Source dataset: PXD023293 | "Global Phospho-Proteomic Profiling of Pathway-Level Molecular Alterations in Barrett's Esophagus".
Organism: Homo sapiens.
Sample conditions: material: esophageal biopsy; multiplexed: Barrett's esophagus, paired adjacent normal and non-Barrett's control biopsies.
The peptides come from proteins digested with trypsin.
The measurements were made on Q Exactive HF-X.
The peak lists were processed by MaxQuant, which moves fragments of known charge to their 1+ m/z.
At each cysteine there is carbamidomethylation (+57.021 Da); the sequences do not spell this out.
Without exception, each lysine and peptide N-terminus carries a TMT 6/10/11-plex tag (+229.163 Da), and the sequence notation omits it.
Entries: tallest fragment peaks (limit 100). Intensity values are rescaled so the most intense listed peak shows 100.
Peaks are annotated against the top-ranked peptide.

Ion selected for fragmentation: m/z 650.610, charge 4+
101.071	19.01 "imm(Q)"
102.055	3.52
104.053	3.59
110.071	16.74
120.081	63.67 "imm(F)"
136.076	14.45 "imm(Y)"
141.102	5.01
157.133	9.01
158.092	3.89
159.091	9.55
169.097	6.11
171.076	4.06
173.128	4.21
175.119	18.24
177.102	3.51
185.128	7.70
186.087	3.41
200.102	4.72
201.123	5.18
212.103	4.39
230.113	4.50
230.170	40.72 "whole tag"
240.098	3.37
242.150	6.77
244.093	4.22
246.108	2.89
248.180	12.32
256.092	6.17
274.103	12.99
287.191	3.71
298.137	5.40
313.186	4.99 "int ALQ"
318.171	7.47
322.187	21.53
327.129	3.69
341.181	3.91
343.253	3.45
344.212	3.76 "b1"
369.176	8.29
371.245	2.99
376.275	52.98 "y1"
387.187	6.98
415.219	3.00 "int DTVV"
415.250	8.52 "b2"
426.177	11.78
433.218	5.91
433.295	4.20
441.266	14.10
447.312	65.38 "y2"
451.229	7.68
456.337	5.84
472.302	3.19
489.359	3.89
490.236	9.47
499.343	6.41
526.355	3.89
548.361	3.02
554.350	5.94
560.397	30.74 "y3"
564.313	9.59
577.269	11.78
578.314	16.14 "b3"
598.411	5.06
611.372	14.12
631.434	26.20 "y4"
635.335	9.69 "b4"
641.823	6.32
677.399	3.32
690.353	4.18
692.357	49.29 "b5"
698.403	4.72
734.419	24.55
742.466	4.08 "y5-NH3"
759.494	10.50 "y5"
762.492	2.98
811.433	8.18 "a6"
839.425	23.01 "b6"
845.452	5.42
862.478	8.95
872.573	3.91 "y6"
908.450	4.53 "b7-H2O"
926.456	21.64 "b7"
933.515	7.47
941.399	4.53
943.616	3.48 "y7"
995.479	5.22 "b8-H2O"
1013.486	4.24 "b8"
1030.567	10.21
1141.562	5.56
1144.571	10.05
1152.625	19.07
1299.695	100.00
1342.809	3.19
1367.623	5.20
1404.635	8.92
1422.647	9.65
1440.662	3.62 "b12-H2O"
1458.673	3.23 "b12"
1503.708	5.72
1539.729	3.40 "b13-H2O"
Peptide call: NAYGGFSSTQDTVVALQALAK
Confidence: 99%
Chemical formula: C110[13C]8H189N27[15N]2O36
Cleavages seen: 16 of 20
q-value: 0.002
Protein match: Alpha-2-macroglobulin-like protein 1 (A2ML1, A8K2U0)
Residues: 1230-1250
Measured neutral mass: 2598.411 Da
Stretches of unproven order: T9-T12